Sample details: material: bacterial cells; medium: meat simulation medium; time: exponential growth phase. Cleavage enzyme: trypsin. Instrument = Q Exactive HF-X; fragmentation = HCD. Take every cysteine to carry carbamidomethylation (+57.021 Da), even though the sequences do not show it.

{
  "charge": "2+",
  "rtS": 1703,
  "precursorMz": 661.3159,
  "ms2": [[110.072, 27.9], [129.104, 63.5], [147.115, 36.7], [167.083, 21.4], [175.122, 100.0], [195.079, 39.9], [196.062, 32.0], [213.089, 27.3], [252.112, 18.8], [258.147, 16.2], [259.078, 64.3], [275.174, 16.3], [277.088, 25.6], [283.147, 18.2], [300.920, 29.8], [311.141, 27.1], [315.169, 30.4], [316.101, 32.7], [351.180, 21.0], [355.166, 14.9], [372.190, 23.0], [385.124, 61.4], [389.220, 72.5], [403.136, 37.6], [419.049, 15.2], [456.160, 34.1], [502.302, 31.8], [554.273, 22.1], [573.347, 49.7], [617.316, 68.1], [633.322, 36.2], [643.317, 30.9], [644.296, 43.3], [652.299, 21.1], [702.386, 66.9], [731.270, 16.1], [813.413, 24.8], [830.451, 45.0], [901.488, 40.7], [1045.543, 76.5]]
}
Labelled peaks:
147.115  y1 +K
275.174  y2 +Q
389.220  y3 +N
502.302  y4 +L
573.347  y5 +A
702.386  y6 +E
830.451  y7 +Q
901.488  y8 +A
1045.543  y10 +GS
277.088  b2 +EM[Oxidation]
129.104  y1-H2O
258.147  y2-NH3
372.190  y3-NH3
813.413  y7-NH3
213.089  b2-CH4SO
259.078  b2-H2O
316.101  b3-H2O
403.136  b4-H2O
731.270  b7-H2O
652.299  prec-H2O++
Call: EM[Oxidation]GSAQEALNQK, 99%
Modifications: oxidation on M2
Elemental formula: C52H88N16O22S
Monoisotopic mass: 1320.5980 Da
Mass error: +14.6 ppm
Intensity explained: 53%
Backbone bonds with an ion: 9 of 11
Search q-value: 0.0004
Order not fixed by the main ion series: E1-M2, G3-S4